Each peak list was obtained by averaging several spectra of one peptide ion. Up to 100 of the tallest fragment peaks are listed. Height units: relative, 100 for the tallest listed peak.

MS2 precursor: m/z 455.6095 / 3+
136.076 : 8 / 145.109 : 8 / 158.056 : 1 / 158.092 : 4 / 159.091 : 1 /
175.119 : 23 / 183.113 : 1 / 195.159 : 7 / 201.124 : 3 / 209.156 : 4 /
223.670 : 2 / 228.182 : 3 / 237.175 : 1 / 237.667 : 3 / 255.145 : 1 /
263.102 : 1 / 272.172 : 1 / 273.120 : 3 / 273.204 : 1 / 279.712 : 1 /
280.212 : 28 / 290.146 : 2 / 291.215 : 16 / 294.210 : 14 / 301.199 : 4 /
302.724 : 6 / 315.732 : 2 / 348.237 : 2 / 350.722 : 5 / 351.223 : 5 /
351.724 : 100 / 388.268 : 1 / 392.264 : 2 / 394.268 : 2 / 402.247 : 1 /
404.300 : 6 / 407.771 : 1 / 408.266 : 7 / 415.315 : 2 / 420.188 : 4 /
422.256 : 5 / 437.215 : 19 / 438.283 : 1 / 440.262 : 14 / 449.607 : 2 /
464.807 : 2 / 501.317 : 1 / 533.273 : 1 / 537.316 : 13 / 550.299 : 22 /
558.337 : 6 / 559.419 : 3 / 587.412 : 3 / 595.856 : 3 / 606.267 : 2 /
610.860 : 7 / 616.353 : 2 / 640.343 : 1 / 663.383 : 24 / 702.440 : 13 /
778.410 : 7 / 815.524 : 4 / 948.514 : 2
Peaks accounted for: 175.119 is y1 +R, 290.146 is y2 +D, 437.215 is y3 +F, 550.299 is y4 +I, 663.383 is y5 +I, 778.410 is y6 +D, 948.514 is y8 +GL, 209.156 is b1^2 +(+144.10)-K(+144.10), 237.667 is b2^2 +G, 587.412 is b3 +L, 294.210 is b3^2, 702.440 is b4 +D, 351.724 is b4^2, 815.524 is b5 +I, 408.266 is b5^2, 464.807 is b6^2 +I, 595.856 is b8^2 +FD, 158.092 is y1-NH3, 273.120 is y2-NH3, 420.188 is y3-NH3, 533.273 is y4-NH3, 559.419 is a3, 449.607 is precursor-H2O^3, 263.102 is int FD, 145.109 is tag ion
Peptide matches:
1) (+144.10)-K(+144.10)GLDIIFDR	99%
Modifications: an iTRAQ 4-plex tag on the N-terminus and an iTRAQ 4-plex tag on K1
Calculated mass: 1363.8067 Da
Explained intensity: 62%
Bonds covered: 8 of 8
Stretches of unproven order: none

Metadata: The sample was obtained from Plasmodium falciparum. Tandem mass spectra were obtained by HCD.